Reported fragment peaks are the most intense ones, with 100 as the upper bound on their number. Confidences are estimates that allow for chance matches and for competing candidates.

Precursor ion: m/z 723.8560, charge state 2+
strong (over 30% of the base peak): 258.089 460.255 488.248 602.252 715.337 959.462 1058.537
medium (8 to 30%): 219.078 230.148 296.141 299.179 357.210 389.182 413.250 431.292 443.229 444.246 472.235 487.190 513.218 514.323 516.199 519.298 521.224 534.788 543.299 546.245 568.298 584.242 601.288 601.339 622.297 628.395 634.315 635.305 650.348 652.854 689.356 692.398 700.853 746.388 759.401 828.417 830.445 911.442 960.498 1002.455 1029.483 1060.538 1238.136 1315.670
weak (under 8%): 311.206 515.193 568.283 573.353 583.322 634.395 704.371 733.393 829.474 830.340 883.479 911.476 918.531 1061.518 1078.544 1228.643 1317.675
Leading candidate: MSGLVMLLPHGYE
Chance of being right: 0.99
Mods: none
Theoretical neutral mass: 1445.7047 Da
Error: -5.0 ppm
Explained intensity: 48%
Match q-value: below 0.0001
Protein: 2-oxoglutarate dehydrogenase E1 component (sucA, A0A0H3C4B5)
Taxon: Caulobacter vibrioides
Residues the ladder does not order: G3-L4, P9-E13
Annotation:
602.252  y5+
715.337  y6+
828.417  y7+
959.462  y8+
1058.537  y9+
1228.643  y11+
1315.670  y12+
219.078  b2+
389.182  b4+
488.248  b5+
487.190  y4-H2O+
584.242  y5-H2O+
258.089  b3-H2O+
601.288  b6-H2O+
460.255  a5+
357.210  internal SGLV

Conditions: The sample originates from Caulobacter vibrioides NA1000. Conditions of this sample: strain: NA1000; medium: PYE. Proteolysis: trypsin. Instrument: timsTOF Pro.